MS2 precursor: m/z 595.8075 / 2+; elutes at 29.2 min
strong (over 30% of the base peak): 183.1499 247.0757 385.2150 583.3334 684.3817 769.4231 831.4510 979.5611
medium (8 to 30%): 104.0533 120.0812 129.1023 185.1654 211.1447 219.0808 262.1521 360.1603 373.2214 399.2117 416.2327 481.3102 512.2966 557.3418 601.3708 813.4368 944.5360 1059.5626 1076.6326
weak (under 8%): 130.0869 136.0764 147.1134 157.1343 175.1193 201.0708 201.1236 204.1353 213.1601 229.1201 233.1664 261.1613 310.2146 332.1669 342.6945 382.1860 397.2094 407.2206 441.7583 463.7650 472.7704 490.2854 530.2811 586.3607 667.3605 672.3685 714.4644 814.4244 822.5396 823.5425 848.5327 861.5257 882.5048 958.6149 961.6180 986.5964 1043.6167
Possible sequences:
1. MDIFTAIHSR [confident]
Formula: C52H83N15O15S | Precursor mass error: +7.6 ppm | Bond coverage: 9 of 9 | Protein's organism: Nitratidesulfovibrio vulgaris
Annotated peaks:
  104.0533 immonium M
  120.0812 immonium F
  175.1193 y1
  201.1236 DI-CO internal
  219.0808 a2
  229.1201 DI internal
  233.1664 IF-CO internal
  247.0757 b2
  261.1613 IF internal
  262.1521 y2
  332.1669 a3
  342.6945 y6^2
  360.1603 b3
  382.1860 y3-NH3
  399.2117 y3
  407.2206 y7-H2O^2
  416.2327 y7^2
  463.7650 y8-H2O^2
  472.7704 y8^2
  512.2966 y4
  530.2811 y9^2
  583.3334 y5
  667.3605 y6-NH3
  684.3817 y6
  813.4368 y7-H2O
  814.4244 y7-NH3
  831.4510 y7
  944.5360 y8
  1059.5626 y9
Probable second peptide in the scan: LVPLPDAIPTR [z=2] - b2 213.1601, b3 310.2146, y3 373.2214, y5 557.3418, y6 672.3685, y7 769.4231, y8 882.5048, y9 979.5611

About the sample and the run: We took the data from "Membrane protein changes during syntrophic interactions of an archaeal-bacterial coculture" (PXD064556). Organisms in this study: Nitratidesulfovibrio vulgaris str. Hildenborough and Methanococcus maripaludis S2. Sample conditions: material: whole cells; medium: CCMA medium, anaerobic, 37 °C; time: stationary phase. Proteolytic enzyme: trypsin. Measured on Orbitrap Exploris 480 (HCD).